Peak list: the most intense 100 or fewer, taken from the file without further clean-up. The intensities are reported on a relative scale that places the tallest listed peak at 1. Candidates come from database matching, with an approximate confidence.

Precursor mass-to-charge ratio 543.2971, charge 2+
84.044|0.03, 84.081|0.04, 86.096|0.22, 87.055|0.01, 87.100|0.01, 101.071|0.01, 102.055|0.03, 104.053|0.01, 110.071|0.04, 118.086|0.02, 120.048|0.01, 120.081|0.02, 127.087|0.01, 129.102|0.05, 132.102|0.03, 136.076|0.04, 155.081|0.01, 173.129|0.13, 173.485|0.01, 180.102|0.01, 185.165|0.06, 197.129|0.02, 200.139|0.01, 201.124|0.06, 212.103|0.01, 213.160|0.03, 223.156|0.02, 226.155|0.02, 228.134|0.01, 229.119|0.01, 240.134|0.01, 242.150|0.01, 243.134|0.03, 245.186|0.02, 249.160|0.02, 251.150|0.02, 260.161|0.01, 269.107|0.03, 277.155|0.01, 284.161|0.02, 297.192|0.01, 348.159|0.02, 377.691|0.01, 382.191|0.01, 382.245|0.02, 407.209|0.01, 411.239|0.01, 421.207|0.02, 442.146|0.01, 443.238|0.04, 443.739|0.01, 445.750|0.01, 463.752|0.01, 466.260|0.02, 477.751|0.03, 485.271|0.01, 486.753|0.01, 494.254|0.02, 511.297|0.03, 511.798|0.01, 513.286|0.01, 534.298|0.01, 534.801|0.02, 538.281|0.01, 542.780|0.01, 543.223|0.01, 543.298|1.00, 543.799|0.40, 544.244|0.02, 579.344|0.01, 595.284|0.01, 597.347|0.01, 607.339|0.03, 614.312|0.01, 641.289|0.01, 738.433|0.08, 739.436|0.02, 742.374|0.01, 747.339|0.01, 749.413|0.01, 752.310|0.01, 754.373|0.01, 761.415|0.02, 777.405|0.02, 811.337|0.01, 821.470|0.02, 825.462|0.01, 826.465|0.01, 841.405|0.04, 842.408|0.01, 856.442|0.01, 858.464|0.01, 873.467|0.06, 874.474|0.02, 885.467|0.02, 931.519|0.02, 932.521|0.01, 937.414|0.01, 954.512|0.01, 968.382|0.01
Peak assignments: 132.102 is y1 | 245.186 is y2 | 382.245 is y3 | 513.286 is y4 | 738.433 is y6 | 885.467 is y7 | 443.238 is y7++ | 201.124 is b2 | 348.159 is b3 | 841.405 is b7 | 421.207 is b7++ | 477.751 is b8++ | 821.470 is y7-CH4SO | 411.239 is y7-CH4SO++ | 284.161 is b3-CH4SO | 777.405 is b7-CH4SO | 173.129 is a2 | 511.297 is p-CH4SO++ | 543.298 is p++ | 382.191 is int. MHL | 494.254 is int. PKMH | 607.339 is int. PKMHL | 84.081 is immonium K-NH3 | 86.096 is immonium L/I | 104.053 is immonium M | 110.071 is immonium H | 87.100 is immonium L/I isotope | 443.739 is y7++ isotope | 511.798 is p-CH4SO++ isotope | 543.799 is p++ isotope | 739.436 is y6 isotope | 842.408 is b7 isotope
What it could be: {"SLM(ox)PKMHLL": "99%"}
Modified residues: oxidation on M3
Chemical formula: C48H84N12O12S2
Explained intensity: 69%
Bonds covered: 6 of 8
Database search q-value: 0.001
Protein: Transmembrane protein 59 (TMEM59, Q9BXS4)
Taxon: Homo sapiens
Precursor neutral mass: 1084.580 Da
Stretches of unproven order: S1-L2, P4-K5

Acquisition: The analysed material came from Homo sapiens. Experimental condition: run type: fraction series; strain: SK-N-MC expressing HLA-A*02:01; material: cells; health: Ewing sarcoma; treatment: interferon gamma; dose: 100 IU/mL; time: 24 h; extract: HLA class I peptides (bb7.2 immunoprecipitation); fraction: 8. The peptides were not produced by a protease digestion step. For these measurements the instrument was Orbitrap Fusion and fragmentation was done by HCD.